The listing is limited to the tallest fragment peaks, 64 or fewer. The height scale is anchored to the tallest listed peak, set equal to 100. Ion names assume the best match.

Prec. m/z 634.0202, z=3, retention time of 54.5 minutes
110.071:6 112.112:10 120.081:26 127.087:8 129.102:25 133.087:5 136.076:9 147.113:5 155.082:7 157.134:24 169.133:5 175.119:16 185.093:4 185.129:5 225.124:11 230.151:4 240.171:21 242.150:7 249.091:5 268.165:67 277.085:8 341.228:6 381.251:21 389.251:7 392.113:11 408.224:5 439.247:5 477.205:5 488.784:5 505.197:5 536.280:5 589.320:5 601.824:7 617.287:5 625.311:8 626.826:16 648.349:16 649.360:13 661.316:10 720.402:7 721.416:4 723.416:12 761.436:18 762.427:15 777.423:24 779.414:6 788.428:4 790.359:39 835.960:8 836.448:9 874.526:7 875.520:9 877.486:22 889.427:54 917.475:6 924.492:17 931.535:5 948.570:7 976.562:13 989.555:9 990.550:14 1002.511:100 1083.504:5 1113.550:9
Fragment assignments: 147.113 = y1+ +K, 408.224 = y3+ +NF, 536.280 = y4+ +Q, 649.360 = y5+ +L, 720.402 = y6+ +A, 777.423 = y7+ +G, 924.492 = y8+ +F, 589.320 = y11++ +PGV, 185.129 = b2+ +AL, 341.228 = b3+ +R, 723.416 = b7+, 877.486 = b9+ +PG, 439.247 = b9++, 976.562 = b10+ +V, 488.784 = b10++, 129.102 = y1-H2O+, 157.134 = a2+, 242.150 = int(GAL), 120.081 = immonium F
Match: ALRPPTSPGVFGALQNFK
Conf.: 99%
Modifications: none
Formula: C88H138N24O23
Theoretical neutral mass: 1899.0367 Da
Mass error: +1.1 ppm
Share of listed intensity explained: 27%
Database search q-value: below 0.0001
Protein match: Lysine-specific demethylase PHF2 (PHF2, O75151)
Protein positions: 649-666
Measured neutral mass: 1899.039 Da

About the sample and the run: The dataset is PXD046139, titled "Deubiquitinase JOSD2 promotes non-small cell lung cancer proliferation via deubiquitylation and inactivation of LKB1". The sample comes from Homo sapiens. Experimental condition: material: cell lysate affinity pull-down. Protease used: trypsin. The fragmentation method was HCD, and the measurements were made on Q Exactive Plus.